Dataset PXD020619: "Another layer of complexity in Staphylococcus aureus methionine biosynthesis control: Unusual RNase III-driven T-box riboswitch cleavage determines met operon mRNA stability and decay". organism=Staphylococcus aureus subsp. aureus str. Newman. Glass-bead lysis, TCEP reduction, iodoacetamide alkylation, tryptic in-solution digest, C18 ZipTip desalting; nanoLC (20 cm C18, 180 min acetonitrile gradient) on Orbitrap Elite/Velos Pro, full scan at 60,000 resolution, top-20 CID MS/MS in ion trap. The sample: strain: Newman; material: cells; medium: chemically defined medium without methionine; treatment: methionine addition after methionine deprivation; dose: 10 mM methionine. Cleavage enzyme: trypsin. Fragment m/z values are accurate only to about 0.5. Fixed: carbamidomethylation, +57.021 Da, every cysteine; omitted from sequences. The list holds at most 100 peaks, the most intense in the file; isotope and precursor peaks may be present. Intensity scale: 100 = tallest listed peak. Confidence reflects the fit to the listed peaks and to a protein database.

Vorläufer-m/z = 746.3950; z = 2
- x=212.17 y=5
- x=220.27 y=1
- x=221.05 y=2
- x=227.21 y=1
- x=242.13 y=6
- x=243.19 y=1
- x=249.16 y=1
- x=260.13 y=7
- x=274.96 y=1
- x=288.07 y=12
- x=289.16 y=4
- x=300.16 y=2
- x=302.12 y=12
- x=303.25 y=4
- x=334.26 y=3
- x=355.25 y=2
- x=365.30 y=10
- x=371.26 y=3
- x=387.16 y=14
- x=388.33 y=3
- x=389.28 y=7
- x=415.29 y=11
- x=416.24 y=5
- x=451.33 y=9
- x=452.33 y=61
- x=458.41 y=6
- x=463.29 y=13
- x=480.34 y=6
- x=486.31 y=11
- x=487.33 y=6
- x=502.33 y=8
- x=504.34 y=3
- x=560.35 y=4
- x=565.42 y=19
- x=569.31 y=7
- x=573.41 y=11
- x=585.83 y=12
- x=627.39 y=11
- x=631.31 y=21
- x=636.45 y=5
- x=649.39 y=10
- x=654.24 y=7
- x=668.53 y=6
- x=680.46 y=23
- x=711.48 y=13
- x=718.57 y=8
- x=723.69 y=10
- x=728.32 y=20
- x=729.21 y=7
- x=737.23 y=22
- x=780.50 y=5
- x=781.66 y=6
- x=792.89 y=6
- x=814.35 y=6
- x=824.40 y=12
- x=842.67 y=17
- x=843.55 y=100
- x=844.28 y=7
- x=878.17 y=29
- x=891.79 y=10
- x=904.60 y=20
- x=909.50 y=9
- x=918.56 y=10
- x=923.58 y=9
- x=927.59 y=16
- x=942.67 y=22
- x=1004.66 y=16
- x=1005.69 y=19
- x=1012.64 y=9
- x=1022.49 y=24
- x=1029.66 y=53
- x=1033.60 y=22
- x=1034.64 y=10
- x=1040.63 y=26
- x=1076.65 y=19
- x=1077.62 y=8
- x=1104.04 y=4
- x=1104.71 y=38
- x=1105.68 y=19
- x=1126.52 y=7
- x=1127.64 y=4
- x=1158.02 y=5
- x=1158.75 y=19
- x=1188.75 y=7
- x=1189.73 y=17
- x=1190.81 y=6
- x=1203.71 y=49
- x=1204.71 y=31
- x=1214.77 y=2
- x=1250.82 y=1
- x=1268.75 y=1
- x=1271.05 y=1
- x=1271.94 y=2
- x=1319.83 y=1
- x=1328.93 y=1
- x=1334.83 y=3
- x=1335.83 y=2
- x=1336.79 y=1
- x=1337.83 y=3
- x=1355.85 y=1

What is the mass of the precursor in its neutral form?
Neutral mass = 2 × (m/z − 1.00728) = 1490.775 Da.

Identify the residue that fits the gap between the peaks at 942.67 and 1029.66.
It works out to 86.99, which fits serine (S) (residue mass 87.03).

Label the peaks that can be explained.
242.13 (y2), 334.26 (b3), 355.25 (y3), 452.33 (y4), 463.29 (b4), 565.42 (y5), 631.31 (b6-H2O), 636.45 (y11(2+)), 649.39 (b6), 680.46 (y6), 843.55 (y7), 909.50 (b8-H2O), 927.59 (b8), 942.67 (y8), 1012.64 (y9-NH3), 1022.49 (b9-H2O), 1029.66 (y9), 1040.63 (b9), 1158.75 (y10), 1337.83 (b12)

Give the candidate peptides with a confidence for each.
YGLESVYDIPLSK(+8), probability 0.99

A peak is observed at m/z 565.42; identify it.
The identity of the m/z 565.42 peak is y5: the last 5 residues (IPLSK), charge 1+.

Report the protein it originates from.
ABC transporter ATP-binding protein (NWMN_0613, A0A0H3KEV4), residues 394 to 406.

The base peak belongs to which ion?
m/z 843.55 is y7: the last 7 residues (YDIPLSK), charge 1+.

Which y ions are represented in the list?
y2, y3, y4, y5, y6, y7, y8, y9, y10 and y11.